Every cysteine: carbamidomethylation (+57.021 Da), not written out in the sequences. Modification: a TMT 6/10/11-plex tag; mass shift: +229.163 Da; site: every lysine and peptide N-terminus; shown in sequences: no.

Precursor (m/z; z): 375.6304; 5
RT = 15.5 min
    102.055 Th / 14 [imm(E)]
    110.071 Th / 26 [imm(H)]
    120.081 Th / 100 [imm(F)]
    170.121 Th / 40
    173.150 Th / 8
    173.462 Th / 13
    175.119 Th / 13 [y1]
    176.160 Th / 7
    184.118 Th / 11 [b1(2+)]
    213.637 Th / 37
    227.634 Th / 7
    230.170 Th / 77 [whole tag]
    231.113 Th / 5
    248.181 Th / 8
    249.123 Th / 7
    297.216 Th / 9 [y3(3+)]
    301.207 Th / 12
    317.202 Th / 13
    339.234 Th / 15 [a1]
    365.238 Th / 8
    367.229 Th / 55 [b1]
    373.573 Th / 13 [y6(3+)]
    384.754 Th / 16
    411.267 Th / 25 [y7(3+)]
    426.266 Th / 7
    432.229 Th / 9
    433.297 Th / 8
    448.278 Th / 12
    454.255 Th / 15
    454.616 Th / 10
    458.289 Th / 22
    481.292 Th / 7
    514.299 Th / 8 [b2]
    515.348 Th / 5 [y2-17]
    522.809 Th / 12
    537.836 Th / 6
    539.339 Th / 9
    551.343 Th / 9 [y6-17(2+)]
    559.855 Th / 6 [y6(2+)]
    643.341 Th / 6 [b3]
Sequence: HFELGGDKKR
Probability: 98%
Error: +0.7 ppm; Share of listed intensity explained: 57%; Bonds covered: 6 of 9; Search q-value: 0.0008; Measured neutral mass: 1873.116 Da

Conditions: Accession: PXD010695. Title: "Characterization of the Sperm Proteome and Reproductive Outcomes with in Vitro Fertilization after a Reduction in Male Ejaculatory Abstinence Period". The biological source of the sample is Homo sapiens. Sperm proteins digested with trypsin; label-free LC-MS/MS proteomics and analysis of lysine modifications (trimethyl, butyryl, propionyl, malonyl). Conditions of this sample: material: sperm from semen; clinical group: normal. The digestion used trypsin. Run on Orbitrap Fusion, fragmented with HCD.